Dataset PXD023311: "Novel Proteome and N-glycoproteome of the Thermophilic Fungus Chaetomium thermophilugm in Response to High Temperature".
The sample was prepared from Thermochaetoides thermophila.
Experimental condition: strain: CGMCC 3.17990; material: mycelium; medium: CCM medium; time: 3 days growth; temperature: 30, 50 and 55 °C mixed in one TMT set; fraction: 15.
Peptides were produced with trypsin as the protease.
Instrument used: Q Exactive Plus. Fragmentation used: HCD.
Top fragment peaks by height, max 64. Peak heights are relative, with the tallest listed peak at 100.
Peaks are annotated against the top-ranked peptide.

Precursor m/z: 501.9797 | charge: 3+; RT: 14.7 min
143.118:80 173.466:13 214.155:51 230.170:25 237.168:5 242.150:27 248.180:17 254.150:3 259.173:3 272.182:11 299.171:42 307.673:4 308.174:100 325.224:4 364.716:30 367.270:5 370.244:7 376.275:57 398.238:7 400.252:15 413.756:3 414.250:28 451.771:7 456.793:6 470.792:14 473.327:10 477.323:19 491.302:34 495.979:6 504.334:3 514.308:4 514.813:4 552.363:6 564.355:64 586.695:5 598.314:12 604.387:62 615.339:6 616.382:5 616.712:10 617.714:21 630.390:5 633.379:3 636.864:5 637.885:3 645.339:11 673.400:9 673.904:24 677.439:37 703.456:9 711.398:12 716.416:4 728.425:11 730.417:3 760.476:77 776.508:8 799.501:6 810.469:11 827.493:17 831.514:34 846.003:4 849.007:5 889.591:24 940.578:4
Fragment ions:
- 376.275: y1 +K(+229.16)
- 477.323: y2 +T
- 564.355: y3 +S
- 677.439: y4 +I
- 776.508: y5 +V
- 889.591: y6 +L
- 615.339: b3 +(+229.16)-RND
- 308.174: b3++
- 728.425: b4 +L
- 364.716: b4++
- 827.493: b5 +V
- 414.250: b5++
- 940.578: b6 +I
- 470.792: b6++
- 514.308: b7++ +S
- 242.150: b2-NH3++
- 598.314: b3-NH3
- 299.171: b3-H2O++
- 711.398: b4-NH3
- 810.469: b5-NH3
- 799.501: a5
- 495.979: parent-H2O+++
- 230.170: tag ion
- 514.813: b7++ isotope
Proposed peptides:
#1 (+229.16)-RNDLVISTK(+229.16)	99%
PTMs: a TMT 6/10/11-plex tag on the N-terminus and a TMT 6/10/11-plex tag on K9 | Calculated mass: 1502.9186 Da | Precursor error: -0.9 ppm | From protein: Putative voltage-gated protein (CTHT_0063760, G0SEH4) | Observed mass: 1502.917 Da